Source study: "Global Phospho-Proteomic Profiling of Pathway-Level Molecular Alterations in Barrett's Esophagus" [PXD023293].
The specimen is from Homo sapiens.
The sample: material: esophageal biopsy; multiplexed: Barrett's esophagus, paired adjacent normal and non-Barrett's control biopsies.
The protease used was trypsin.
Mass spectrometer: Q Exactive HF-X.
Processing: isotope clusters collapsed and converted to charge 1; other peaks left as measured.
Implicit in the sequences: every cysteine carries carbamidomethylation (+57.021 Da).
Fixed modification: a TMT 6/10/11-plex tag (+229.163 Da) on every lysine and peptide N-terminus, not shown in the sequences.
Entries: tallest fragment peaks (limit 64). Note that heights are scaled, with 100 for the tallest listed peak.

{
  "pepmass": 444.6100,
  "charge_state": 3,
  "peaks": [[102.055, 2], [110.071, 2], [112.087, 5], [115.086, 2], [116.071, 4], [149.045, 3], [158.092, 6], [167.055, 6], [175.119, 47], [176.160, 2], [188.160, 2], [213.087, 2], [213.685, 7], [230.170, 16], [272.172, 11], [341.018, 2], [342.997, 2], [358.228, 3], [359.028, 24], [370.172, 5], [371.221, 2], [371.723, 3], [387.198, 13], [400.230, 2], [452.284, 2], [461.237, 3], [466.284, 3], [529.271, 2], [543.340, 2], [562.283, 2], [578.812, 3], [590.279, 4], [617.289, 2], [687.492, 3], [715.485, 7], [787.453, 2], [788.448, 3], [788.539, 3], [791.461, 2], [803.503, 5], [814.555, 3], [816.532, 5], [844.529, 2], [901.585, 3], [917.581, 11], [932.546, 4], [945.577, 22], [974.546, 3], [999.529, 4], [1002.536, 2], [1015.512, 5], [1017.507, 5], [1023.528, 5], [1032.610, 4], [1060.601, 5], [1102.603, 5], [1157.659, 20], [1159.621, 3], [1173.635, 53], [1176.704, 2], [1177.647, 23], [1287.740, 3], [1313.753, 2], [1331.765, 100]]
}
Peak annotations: 175.119 -> y1 +R, 715.485 -> b2 +KQ, 814.555 -> b3 +V, 901.585 -> b4 +S, 158.092 -> y1-NH3, 687.492 -> a2, 112.087 -> Imm-R-NH3, 230.170 -> tag ion
Leading candidate: KQVSQQR
Confidence: 0.85
PTMs: only the fixed ones; Chemical formula: C51[13C]8H104N16[15N]2O16; Theoretical neutral mass: 1330.8087 Da; Precursor mass error: -0.4 ppm; Backbone bonds with an ion: 4 of 6; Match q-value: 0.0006; From protein: Nucleolar complex protein 3 homolog (NOC3L, Q8WTT2); Residues: 616-622